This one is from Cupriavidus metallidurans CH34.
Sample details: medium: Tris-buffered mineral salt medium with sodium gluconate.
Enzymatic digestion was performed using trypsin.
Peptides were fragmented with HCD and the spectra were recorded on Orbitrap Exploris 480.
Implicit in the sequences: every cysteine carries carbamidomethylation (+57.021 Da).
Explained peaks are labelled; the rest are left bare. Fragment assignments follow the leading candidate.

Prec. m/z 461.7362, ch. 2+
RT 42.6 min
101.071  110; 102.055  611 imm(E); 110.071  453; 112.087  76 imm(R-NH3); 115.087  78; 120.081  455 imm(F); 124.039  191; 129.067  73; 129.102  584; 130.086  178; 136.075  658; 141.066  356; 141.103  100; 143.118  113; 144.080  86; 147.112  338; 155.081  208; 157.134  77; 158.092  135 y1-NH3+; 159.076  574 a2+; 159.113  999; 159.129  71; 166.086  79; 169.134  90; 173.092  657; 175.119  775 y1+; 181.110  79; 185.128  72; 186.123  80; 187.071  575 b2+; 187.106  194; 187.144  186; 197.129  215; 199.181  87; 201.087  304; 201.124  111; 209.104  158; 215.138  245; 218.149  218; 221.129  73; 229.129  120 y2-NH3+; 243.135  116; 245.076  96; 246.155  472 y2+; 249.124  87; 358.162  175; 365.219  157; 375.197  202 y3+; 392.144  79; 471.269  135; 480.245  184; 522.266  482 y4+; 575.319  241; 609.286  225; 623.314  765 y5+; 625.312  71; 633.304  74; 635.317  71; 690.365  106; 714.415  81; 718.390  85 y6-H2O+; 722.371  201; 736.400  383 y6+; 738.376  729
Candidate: GELTFEAR (99%)
Formula: C40H63N11O14
Monoisotopic mass: 921.4556 Da
Bonds covered: 6 of 7
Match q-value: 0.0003
Protein: Thioesterase domain-containing protein (Rmet_0167, Q1LS23)
Precursor neutral mass: 921.458 Da
Another precursor seems to contribute: AEIEDFAK, charge 2, m/z 461.73; its peaks: 147.112 y1+, 201.087 b2+, 218.149 y2+, 365.219 y3+, 480.245 y4+, 609.286 y5+, 722.371 y6+